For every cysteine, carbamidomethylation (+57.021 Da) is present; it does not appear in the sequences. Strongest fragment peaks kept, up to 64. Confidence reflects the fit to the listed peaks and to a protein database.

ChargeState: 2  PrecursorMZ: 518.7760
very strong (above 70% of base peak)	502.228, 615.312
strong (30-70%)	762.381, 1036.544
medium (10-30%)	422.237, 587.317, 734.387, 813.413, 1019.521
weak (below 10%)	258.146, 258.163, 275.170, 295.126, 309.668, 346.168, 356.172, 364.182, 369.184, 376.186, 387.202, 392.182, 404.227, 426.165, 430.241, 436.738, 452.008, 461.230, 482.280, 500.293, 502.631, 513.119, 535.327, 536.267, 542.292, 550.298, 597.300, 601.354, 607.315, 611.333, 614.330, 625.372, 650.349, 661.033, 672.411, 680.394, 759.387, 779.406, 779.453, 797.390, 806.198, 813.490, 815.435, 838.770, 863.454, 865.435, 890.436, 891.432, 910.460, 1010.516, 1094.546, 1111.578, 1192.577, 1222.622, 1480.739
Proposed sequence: SLWLDFGAK (95%)
Modifications: none
Intensity explained: 52%
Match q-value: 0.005
Residues whose order the peaks leave open: S1-W3, L4-D5, G7-A8
Identified fragments:
m/z 275.170: y3
m/z 422.237: y4
m/z 650.349: y6
m/z 387.202: b3
m/z 615.312: b5
m/z 762.381: b6
m/z 890.436: b8
m/z 258.146: y3-NH3
m/z 404.227: y4-H2O
m/z 482.280: b4-H2O
m/z 597.300: b5-H2O
m/z 587.317: a5
m/z 734.387: a6
m/z 1036.544: prec
m/z 376.186: internal-LDF

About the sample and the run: Taxonomy: Mus musculus. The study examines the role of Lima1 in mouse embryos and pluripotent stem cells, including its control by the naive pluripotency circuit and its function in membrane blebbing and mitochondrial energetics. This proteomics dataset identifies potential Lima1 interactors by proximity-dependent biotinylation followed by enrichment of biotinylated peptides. enzyme=trypsin. Data were collected on timsTOF Pro. Processing: isotope clusters collapsed and converted to charge 1; other peaks left as measured.